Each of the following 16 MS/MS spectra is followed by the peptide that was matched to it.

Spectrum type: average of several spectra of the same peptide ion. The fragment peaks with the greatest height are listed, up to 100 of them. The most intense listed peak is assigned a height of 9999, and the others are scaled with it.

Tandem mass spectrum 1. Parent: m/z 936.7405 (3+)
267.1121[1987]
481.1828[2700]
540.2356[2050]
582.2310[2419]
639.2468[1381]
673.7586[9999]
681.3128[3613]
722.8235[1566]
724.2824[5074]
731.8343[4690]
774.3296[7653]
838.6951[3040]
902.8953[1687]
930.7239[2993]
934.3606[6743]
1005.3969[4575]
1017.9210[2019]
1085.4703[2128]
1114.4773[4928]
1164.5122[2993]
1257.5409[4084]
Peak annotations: a2 = 267.1121; b3 = 481.1828; y4 = 540.2356; b4 = 582.2310; b5 = 639.2468; y11(2+) = 673.7586; b11(2+) = 681.3128; b12-H2O(2+) = 722.8235; y12(2+) = 724.2824; b12(2+) = 731.8343; y6 = 774.3296; y21(3+) = 838.6951; prec-H2O(3+) = 930.7239; y7 = 934.3606; y8 = 1005.3969; b17(2+) = 1017.9210; y18(2+) = 1085.4703; y20(2+) = 1164.5122; y21(2+) = 1257.5409
Suggested sequence: YMWTGPLHFIDTPDEAC[Carbamidomethyl]SFDYSR
Confidence in the match: fairly confident
Bonds covered: 10 of 22
Order not shown by the fragments: Y1-M2, P6-D11, P13-E15, S18-F19, D20-R23

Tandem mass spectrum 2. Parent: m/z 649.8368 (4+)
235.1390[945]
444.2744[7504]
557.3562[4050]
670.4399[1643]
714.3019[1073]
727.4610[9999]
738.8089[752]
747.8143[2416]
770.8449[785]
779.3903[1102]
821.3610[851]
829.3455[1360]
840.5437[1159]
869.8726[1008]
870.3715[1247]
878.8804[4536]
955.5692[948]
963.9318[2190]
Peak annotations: a2 = 235.1390; y4 = 444.2744; y5 = 557.3562; y6 = 670.4399; b13(2+) = 714.3019; y7 = 727.4610; b14(2+) = 770.8449; b15(2+) = 821.3610; y8 = 840.5437; b16-H2O(2+) = 869.8726; b16-NH3(2+) = 870.3715; b16(2+) = 878.8804; y9 = 955.5692; b18(2+) = 963.9318
Suggested sequence: VYGQTATTDHHSELTDIGIIPSLK
Confidence in the match: fairly confident
Bonds covered: 8 of 23
Order not shown by the fragments: V1-E13, P21-K24

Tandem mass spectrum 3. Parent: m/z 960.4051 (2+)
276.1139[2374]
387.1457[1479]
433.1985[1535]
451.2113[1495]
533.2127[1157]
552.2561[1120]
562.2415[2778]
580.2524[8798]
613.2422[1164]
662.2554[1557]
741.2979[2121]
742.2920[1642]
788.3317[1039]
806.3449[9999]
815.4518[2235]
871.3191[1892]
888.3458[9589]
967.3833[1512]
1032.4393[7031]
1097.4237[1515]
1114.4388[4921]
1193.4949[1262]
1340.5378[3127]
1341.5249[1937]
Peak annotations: y2 = 276.1139; y3-NH3 = 387.1457; b4-H2O = 433.1985; b4 = 451.2113; y4 = 533.2127; a5 = 552.2561; b5-H2O = 562.2415; b5 = 580.2524; internal-PEEEQ = 613.2422; y5 = 662.2554; internal-PEEEQQ = 741.2979; internal-PEEEQQ 13C = 742.2920; b7-H2O = 788.3317; b7 = 806.3449; y7-NH3 = 871.3191; y7 = 888.3458; b9 = 1032.4393; y9 = 1114.4388; y11 = 1340.5378; y11 13C = 1341.5249
Suggested sequence: YTSVEPEPEPEEEQQE
Confidence in the match: fairly confident
Bonds covered: 7 of 15
Order not shown by the fragments: Y1-V4, P6-E7, P8-E9, P10-E11, E13-Q14, Q15-E16

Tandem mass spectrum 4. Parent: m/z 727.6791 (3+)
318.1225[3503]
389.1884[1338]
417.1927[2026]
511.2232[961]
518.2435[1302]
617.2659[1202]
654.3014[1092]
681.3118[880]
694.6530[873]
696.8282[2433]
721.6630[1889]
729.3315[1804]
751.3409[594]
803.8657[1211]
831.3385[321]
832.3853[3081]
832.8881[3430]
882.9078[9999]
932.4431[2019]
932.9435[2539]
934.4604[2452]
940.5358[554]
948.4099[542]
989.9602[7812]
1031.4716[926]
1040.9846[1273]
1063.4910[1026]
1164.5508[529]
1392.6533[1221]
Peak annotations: b3 = 318.1225; b4 = 417.1927; b5 = 518.2435; y12(2+) = 696.8282; prec-H2O(3+) = 721.6630; y14(2+) = 803.8657; y15(2+) = 832.3853; y15(2+) 13C = 832.8881; y16(2+) = 882.9078; y17(2+) = 932.4431; y17(2+) 13C = 932.9435; y8 = 948.4099; y18(2+) = 989.9602; y19-H2O(2+) = 1031.4716; y12 = 1392.6533
Suggested sequence: TTDVTGN[Deamidated]VTVIMNDKDEEAK
Confidence in the match: fairly confident
Bonds covered: 7 of 19
Order not shown by the fragments: N7-V8, T9-M12, N13-K20

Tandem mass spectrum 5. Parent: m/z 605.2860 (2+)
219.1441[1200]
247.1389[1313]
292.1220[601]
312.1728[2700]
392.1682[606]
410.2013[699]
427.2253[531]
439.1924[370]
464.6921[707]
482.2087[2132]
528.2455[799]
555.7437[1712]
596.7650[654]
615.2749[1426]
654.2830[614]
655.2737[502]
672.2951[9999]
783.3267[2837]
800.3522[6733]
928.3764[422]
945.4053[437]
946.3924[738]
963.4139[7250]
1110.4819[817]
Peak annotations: a2 = 219.1441; b2 = 247.1389; internal-YQ = 292.1220; y2 = 312.1728; y7-NH3(2+) = 392.1682; b3 = 410.2013; internal-FYQ = 439.1924; y8(2+) = 482.2087; y4 = 528.2455; y9(2+) = 555.7437; prec-NH3(2+) = 596.7650; y5 = 615.2749; y6-H2O = 654.2830; y6-NH3 = 655.2737; y6 = 672.2951; y7-NH3 = 783.3267; y7 = 800.3522; y8-H2O = 945.4053; y8-NH3 = 946.3924; y8 = 963.4139; y9 = 1110.4819
Suggested sequence: VFYQGSTDHR
Confidence in the match: confident
Bonds covered: 7 of 9
Order not shown by the fragments: T7-D8, H9-R10

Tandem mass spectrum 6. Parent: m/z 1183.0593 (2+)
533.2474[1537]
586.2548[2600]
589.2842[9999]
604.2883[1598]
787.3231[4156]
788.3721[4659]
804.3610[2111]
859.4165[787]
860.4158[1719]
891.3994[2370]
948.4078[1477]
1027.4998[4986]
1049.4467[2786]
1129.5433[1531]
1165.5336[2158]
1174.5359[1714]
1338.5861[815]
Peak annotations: b6 = 533.2474; y5 = 589.2842; b7 = 604.2883; y7 = 788.3721; b9 = 804.3610; y8 = 859.4165; b10 = 891.3994; b11 = 948.4078; y10 = 1027.4998; b12 = 1049.4467; prec-NH3(2+) = 1174.5359; b15 = 1338.5861
Suggested sequence: TTATSAAAESGTSTTPAAAQPETSR
Confidence in the match: fairly confident
Bonds covered: 10 of 24
Order not shown by the fragments: T1-A6, A8-E9, S13-T15, P16-A17, A19-Q20, P21-R25

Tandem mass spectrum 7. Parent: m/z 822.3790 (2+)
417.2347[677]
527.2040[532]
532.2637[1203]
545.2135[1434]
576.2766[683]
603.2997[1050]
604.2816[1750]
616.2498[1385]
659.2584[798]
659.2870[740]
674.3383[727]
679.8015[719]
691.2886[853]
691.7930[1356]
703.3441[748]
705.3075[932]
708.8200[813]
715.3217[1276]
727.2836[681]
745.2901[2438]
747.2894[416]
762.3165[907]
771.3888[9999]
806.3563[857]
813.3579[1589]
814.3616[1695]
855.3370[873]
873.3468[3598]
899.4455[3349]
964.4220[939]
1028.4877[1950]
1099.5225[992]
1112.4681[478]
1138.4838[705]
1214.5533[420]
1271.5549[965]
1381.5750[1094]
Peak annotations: y3 = 417.2347; b6-H2O = 527.2040; y4 = 532.2637; b6 = 545.2135; y5 = 603.2997; b7 = 616.2498; y6 = 674.3383; y13(2+) = 679.8015; y14(2+) = 715.3217; b8-H2O = 727.2836; b8 = 745.2901; y7 = 771.3888; prec-H2O(2+) = 813.3579; b9-H2O = 855.3370; b9 = 873.3468; y8 = 899.4455; y9 = 1028.4877; y10 = 1099.5225; b12 = 1112.4681; y11 = 1214.5533; y12 = 1271.5549
Suggested sequence: VDASGDAEQPAADELR
Confidence in the match: confident
Bonds covered: 12 of 15
Order not shown by the fragments: V1-D2, E14-R16

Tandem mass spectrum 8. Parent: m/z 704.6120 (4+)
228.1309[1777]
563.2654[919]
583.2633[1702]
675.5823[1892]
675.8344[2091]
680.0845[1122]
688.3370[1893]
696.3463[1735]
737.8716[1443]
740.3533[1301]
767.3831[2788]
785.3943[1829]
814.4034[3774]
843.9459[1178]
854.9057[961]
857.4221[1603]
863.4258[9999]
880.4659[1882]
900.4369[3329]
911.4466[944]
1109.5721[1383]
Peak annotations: b2 = 228.1309; y5 = 583.2633; y12(2+) = 688.3370; y6 = 696.3463; y13(2+) = 737.8716; y7 = 767.3831; y21(3+) = 785.3943; y22(3+) = 814.4034; y15(2+) = 843.9459; y23(3+) = 863.4258; y8 = 880.4659; y10 = 1109.5721
Suggested sequence: VQFSSDQSHLLVVHETQLAIYDASK
Confidence in the match: fairly confident
Bonds covered: 11 of 24
Order not shown by the fragments: V1-Q2, S5-L10, L11-V12, H14-E15, T16-Q17, Y21-K25

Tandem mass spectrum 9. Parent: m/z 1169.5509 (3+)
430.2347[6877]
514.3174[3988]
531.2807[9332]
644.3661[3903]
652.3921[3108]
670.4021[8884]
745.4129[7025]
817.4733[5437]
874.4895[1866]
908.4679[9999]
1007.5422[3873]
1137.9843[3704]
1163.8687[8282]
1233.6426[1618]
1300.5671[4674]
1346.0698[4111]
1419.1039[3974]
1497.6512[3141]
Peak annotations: y4 = 430.2347; b5 = 514.3174; y5 = 531.2807; y6 = 644.3661; b7-H2O = 652.3921; b7 = 670.4021; y7 = 745.4129; b8 = 817.4733; b9 = 874.4895; y8 = 908.4679; y9 = 1007.5422; y21(2+) = 1137.9843; prec-NH3(3+) = 1163.8687; y26(2+) = 1419.1039
Suggested sequence: VLTVTGVFGTQEPHDDGGGC[Carbamidomethyl]DDELVYTLTPASR
Confidence in the match: fairly confident
Bonds covered: 11 of 32
Order not shown by the fragments: V1-T5, G6-V7, T10-E12, P13-L24, P30-R33

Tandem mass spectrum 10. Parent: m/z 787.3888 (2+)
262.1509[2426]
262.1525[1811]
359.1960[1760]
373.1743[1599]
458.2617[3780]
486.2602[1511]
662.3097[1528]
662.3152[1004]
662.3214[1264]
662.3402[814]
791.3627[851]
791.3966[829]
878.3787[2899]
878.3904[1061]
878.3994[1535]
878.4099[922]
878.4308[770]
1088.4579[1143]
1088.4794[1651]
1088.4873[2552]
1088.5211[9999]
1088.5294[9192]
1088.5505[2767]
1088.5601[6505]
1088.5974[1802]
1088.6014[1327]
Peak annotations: y2 = 262.1509; b4 = 373.1743; a5 = 458.2617; b5 = 486.2602; y6 = 662.3097; y7 = 791.3627; y8 = 878.3904; y10 = 1088.5211
Suggested sequence: VTDGLPLSEGLDDSR
Confidence in the match: fairly confident
Bonds covered: 6 of 14
Order not shown by the fragments: V1-G4, P6-L7, G10-D13, S14-R15

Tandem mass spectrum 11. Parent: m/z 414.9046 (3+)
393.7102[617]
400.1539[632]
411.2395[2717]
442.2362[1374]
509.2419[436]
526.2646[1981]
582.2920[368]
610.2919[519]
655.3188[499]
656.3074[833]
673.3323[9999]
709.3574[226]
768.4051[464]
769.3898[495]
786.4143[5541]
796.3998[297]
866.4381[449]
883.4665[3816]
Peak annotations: y6(2+) = 393.7102; internal-FDH = 400.1539; y3 = 411.2395; y7(2+) = 442.2362; y4-NH3 = 509.2419; y4 = 526.2646; internal-PIFDH = 610.2919; y5-H2O = 655.3188; y5-NH3 = 656.3074; y5 = 673.3323; internal-PIFDHV = 709.3574; y6-H2O = 768.4051; y6-NH3 = 769.3898; y6 = 786.4143; y7-NH3 = 866.4381; y7 = 883.4665
Suggested sequence: VLFPIFDHVR
Confidence in the match: confident
Bonds covered: 5 of 9
Order not shown by the fragments: V1-F3, H8-R10

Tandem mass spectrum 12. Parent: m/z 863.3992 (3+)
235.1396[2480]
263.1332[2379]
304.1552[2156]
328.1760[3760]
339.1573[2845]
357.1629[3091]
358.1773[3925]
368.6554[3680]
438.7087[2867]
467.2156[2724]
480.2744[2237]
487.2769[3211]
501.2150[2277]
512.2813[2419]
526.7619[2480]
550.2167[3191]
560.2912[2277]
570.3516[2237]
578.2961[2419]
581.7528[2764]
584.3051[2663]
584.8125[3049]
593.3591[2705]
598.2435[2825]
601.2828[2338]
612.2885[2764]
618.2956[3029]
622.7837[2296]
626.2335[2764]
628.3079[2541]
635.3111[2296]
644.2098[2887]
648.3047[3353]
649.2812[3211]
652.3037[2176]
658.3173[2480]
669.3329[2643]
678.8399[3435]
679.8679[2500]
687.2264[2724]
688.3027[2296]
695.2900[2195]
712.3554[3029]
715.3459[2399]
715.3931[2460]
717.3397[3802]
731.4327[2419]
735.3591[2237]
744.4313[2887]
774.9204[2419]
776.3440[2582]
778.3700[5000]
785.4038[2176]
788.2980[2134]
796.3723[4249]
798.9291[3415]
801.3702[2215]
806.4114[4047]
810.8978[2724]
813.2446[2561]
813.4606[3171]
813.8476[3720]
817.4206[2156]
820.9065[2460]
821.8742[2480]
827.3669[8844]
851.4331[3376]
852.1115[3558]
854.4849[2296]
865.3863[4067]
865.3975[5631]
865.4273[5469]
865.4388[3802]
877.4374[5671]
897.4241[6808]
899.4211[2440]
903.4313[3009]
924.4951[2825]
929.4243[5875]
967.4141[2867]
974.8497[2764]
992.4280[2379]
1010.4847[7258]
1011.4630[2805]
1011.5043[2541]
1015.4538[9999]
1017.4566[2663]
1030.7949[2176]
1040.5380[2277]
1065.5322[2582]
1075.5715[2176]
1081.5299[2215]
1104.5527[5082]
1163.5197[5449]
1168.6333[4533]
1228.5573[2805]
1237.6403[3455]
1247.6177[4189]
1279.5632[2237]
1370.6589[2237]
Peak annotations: a2 = 235.1396; b2 = 263.1332; y5-H2O(2+) = 304.1552; b5-H2O = 560.2912; b5 = 578.2961; y10(2+) = 581.7528; b6 = 635.3111; y13-H2O(2+) = 695.2900; y6 = 712.3554; y7 = 827.3669; b9 = 967.4141; y9 = 1015.4538; y22(2+) = 1163.5197
Suggested sequence: YVIAMGAC[Carbamidomethyl]TITGGMFSTDSYSTVR
Confidence in the match: fairly confident
Bonds covered: 8 of 23
Order not shown by the fragments: Y1-V2, I3-M5, A7-T9, I10-M14, S16-T17, S19-R24

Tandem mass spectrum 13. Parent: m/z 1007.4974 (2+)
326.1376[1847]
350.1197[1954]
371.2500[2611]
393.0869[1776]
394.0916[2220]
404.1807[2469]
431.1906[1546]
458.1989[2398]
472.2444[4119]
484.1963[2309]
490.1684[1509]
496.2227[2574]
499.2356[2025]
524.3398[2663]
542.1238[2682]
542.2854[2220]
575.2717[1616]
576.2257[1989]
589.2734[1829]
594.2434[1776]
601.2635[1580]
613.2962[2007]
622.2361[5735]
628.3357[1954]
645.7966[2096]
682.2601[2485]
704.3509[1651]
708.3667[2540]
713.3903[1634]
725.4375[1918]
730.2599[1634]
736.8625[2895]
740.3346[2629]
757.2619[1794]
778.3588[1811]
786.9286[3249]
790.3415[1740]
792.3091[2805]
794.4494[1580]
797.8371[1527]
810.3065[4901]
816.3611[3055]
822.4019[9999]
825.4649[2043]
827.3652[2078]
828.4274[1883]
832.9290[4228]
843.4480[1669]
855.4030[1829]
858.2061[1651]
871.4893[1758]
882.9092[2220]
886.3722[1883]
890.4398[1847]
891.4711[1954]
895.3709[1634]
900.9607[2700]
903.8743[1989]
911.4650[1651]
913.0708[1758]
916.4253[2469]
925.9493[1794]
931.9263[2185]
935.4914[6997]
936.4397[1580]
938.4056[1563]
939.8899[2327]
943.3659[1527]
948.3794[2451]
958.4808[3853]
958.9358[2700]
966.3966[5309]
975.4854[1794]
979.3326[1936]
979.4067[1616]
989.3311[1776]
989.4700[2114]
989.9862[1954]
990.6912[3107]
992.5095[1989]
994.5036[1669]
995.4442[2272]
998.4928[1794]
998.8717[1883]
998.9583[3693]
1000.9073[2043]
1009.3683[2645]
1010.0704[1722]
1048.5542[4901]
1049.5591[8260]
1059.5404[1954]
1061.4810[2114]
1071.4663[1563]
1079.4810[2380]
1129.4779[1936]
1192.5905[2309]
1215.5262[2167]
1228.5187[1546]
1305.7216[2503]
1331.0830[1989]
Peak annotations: b3 = 350.1197; a6 = 594.2434; b6 = 622.2361; y6 = 708.3667; b8-H2O = 792.3091; b8 = 810.3065; y7 = 822.4019; y16(2+) = 832.9290; y17(2+) = 890.4398; y18(2+) = 925.9493; y8 = 935.4914; a10 = 938.4056; b10-H2O = 948.3794; b10 = 966.3966; prec-H2O(2+) = 998.4928; prec-NH3(2+) = 998.9583; y9 = 1048.5542; b11-H2O = 1061.4810; b11 = 1079.4810; b12 = 1192.5905; y12 = 1305.7216
Suggested sequence: YADQGSSTGVLINDSFALR
Confidence in the match: confident
Bonds covered: 10 of 18
Order not shown by the fragments: Q4-S6, G9-V10, D14-R19

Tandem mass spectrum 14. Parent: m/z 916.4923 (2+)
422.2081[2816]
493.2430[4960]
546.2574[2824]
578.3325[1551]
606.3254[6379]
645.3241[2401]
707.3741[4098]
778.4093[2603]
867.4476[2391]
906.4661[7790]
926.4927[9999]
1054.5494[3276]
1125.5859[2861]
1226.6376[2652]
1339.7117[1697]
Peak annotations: b4 = 422.2081; b5 = 493.2430; y4 = 546.2574; a6 = 578.3325; b6 = 606.3254; y5 = 645.3241; b7 = 707.3741; b8 = 778.4093; b9 = 906.4661; y8 = 926.4927; y9 = 1054.5494; y10 = 1125.5859; y11 = 1226.6376; y12 = 1339.7117
Suggested sequence: VHNAALTAQPALVQNER
Confidence in the match: confident
Bonds covered: 8 of 16
Order not shown by the fragments: V1-A4, P10-L12, Q14-R17

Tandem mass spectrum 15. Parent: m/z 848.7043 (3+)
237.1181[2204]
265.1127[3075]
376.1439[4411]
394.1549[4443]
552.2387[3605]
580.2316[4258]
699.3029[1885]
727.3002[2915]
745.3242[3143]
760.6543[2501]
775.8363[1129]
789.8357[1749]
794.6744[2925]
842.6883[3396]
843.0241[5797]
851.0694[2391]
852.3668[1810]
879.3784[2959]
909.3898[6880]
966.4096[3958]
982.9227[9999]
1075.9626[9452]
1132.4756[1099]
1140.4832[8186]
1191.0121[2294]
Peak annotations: a2 = 237.1181; b2 = 265.1127; b3-H2O = 376.1439; b3 = 394.1549; a4 = 552.2387; b4 = 580.2316; a5 = 699.3029; b5 = 727.3002; y14(2+) = 745.3242; y20(3+) = 760.6543; b13(2+) = 789.8357; prec-H2O(3+) = 842.6883; prec-NH3(3+) = 843.0241; y16(2+) = 852.3668; y8 = 879.3784; y17(2+) = 909.3898; y9 = 966.4096; y18(2+) = 982.9227; y19(2+) = 1075.9626; y20(2+) = 1140.4832; y21(2+) = 1191.0121
Suggested sequence: YTEWFNDVSGHEISGTC[Carbamidomethyl]DDALK
Confidence in the match: fairly confident
Bonds covered: 9 of 21
Order not shown by the fragments: D7-V8, S9-I13, G15-K22

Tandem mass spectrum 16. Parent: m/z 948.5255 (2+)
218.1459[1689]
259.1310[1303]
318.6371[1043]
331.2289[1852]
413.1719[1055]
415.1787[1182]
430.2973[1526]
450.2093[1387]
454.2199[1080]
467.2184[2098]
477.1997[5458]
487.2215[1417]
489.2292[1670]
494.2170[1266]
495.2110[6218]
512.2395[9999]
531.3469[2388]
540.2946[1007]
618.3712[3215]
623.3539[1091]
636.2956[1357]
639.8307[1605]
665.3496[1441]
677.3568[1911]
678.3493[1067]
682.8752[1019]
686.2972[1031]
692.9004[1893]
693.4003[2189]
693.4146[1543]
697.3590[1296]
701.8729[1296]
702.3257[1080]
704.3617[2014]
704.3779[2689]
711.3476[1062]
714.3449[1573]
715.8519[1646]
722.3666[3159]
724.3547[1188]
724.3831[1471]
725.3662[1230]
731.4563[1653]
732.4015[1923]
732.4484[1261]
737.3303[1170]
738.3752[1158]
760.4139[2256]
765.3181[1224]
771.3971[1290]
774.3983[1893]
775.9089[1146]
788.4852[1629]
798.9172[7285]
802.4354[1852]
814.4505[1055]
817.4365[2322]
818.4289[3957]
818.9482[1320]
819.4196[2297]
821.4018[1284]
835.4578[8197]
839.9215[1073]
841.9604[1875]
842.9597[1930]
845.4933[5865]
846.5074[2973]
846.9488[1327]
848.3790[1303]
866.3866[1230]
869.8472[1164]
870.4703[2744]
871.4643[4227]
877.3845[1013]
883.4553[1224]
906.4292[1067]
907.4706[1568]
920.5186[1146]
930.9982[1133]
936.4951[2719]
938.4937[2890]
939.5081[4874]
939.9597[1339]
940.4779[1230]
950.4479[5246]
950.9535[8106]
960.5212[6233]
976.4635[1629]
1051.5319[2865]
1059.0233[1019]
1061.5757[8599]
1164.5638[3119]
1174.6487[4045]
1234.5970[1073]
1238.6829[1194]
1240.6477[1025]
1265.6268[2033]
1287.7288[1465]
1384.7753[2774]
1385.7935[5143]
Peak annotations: y2 = 218.1459; y3 = 331.2289; y4 = 430.2973; b6-H2O = 494.2170; b6-NH3 = 495.2110; b6 = 512.2395; y5 = 531.3469; internal-PLLTD = 540.2946; y6 = 618.3712; y14(2+) = 692.9004; y14(2+) 13C = 693.4003; b8-H2O = 704.3779; b8 = 722.3666; y7 = 731.4563; y7 13C = 732.4484; y8 = 788.4852; b9-H2O = 817.4365; b9-NH3 = 818.4289; b9-NH3 13C = 819.4196; b9 = 835.4578; y17(2+) = 841.9604; y9 = 845.4933; y9 13C = 846.5074; y18(2+) = 870.4703; b10 = 936.4951; prec-H2O(2+) = 939.5081; y10 = 960.5212; b11 = 1051.5319; y11 = 1061.5757; y12 = 1174.6487; y13 = 1287.7288; y14 = 1384.7753
Suggested sequence: VGGPSNPLLTDGGLSTVIAK
Confidence in the match: confident
Bonds covered: 15 of 19
Order not shown by the fragments: V1-G2, P4-N6, A19-K20

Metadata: Sample organism: Zea mays. Fragmentation technique: CID.